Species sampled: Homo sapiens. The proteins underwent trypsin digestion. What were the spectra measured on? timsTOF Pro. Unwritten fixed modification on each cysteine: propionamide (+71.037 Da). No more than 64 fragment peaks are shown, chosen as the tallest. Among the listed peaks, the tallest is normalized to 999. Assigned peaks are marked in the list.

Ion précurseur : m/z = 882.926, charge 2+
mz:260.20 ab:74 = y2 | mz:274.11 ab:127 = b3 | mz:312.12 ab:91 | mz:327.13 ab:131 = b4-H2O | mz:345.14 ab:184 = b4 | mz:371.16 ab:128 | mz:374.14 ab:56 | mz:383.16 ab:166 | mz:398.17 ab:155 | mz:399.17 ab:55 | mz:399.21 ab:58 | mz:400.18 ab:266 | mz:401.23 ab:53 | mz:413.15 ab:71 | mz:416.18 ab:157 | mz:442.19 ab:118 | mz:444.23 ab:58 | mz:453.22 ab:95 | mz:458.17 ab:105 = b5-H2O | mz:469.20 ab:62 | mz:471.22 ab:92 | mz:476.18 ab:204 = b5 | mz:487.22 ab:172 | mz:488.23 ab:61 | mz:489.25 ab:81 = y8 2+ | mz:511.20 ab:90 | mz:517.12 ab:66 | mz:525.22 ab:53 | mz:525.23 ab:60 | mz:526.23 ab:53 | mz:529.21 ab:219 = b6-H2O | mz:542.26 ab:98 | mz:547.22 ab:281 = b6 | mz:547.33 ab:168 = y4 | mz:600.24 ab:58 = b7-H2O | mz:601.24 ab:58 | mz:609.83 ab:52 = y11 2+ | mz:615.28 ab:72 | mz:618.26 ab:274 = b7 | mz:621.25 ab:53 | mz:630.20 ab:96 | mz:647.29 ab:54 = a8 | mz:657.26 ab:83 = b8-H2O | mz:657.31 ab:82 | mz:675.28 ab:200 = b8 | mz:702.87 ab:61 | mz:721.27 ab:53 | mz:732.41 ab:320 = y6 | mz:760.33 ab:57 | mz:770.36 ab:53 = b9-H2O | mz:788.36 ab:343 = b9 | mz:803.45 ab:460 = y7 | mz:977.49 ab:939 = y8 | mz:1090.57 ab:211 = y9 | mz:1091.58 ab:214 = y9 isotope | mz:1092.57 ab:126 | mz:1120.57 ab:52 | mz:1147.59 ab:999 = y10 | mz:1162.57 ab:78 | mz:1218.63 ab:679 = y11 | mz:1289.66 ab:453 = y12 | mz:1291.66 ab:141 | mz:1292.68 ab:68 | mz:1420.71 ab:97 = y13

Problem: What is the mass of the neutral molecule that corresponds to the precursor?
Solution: It comes to 1763.837 Da, via (m/z − 1.00728) × 2.

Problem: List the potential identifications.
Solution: GSEAMAAGLCAGQCILK - very strong, 99%

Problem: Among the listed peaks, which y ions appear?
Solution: y2, y4, y6, y7, y8, y9, y10, y11, y12 and y13.

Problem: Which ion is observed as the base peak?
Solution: The peak at m/z 1147.59 comes from y10, that is, the last 10 residues (GLCAGQCILK), charge 1+.

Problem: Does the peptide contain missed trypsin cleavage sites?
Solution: Missed sites: 0.